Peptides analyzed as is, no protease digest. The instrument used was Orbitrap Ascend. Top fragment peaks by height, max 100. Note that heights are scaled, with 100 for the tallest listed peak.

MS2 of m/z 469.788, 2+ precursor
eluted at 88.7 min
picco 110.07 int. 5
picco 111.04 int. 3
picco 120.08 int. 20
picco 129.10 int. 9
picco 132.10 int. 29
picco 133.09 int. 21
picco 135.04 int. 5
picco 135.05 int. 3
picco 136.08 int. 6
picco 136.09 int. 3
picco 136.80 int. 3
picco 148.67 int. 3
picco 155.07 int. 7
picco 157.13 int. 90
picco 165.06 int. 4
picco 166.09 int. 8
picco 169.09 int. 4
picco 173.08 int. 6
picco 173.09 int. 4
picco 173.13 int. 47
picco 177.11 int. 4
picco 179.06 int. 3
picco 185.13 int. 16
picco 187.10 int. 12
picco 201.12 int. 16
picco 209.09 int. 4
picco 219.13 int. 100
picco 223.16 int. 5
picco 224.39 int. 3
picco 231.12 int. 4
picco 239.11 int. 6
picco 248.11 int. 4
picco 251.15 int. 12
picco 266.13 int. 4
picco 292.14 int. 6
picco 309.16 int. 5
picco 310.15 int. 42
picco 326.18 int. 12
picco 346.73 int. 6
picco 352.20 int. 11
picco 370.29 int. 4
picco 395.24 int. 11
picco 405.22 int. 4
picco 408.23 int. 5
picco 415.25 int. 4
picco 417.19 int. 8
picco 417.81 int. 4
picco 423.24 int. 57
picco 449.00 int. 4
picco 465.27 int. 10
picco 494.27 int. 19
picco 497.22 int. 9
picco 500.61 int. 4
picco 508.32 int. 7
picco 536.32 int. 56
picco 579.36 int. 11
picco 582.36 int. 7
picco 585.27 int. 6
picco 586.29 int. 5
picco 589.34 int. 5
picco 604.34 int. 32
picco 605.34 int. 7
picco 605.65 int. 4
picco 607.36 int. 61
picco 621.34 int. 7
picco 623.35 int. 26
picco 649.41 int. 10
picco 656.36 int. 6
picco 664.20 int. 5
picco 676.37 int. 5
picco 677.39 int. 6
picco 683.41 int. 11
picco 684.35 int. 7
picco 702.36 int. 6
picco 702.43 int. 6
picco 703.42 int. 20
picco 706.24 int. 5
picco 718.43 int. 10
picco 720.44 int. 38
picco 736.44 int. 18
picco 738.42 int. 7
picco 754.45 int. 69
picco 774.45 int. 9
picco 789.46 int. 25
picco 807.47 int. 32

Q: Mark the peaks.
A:
132.10	y1
219.13	y2
582.36	y5
683.41	y6
754.45	y7
185.13	b2
494.27	b5
607.36	b6
720.44	b7
807.47	b8
201.12	y2-H2O
736.44	y7-H2O
589.34	b6-H2O
702.43	b7-H2O
789.46	b8-H2O
157.13	a2
579.36	a6
173.09	internal AT
223.16	internal HI-CO
239.11	internal TH
251.15	internal HI
292.14	internal ATH-H2O
310.15	internal ATH
352.20	internal THI
423.24	internal LATH
110.07	imm H

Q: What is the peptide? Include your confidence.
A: ALATHILSL - very high

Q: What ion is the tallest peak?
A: The m/z 219.13 peak is y2, meaning the last 2 residues (SL), charge 1+.

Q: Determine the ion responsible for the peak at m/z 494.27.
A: The m/z 494.27 peak is b5, meaning the first 5 residues (ALATH), charge 1+.

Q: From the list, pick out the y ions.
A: y1, y2, y5, y6 and y7.